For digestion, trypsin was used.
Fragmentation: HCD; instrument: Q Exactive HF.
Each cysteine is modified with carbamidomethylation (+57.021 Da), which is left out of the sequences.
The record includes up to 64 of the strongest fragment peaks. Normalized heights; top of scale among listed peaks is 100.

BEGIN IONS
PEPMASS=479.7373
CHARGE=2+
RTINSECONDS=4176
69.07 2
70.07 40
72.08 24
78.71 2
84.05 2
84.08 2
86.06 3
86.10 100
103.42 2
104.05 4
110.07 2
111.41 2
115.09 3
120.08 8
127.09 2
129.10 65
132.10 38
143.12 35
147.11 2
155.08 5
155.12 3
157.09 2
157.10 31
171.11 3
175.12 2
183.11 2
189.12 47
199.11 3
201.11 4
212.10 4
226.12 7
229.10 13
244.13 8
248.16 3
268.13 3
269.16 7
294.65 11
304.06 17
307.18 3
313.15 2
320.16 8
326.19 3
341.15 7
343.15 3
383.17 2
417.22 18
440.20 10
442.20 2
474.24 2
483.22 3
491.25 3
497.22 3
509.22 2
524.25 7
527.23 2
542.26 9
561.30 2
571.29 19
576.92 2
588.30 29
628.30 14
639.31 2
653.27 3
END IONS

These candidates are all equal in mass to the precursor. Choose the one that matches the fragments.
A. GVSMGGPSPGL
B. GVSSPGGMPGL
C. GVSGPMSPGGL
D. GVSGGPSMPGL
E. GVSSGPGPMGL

The answer is E, GVSSGPGPMGL.

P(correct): 0.99
Ions assigned:
y1 132.10
y2 189.12
y3 320.16
y4 417.22
y5 474.24
y6 571.29
b2 157.10
b3 244.13
b7 542.26
b8 639.31
y2-H2O 171.11
b3-H2O 226.12
b4-H2O 313.15
b7-H2O 524.25
a2 129.10
int GP-CO 127.09
int GP 155.08
int PM-CO 201.11
int GPG 212.10
int PM 229.10
int GPMG 343.15
int PGPM 383.17
int PGPMG 440.20
immonium P 70.07
immonium V 72.08
immonium L/I 86.10
immonium M 104.05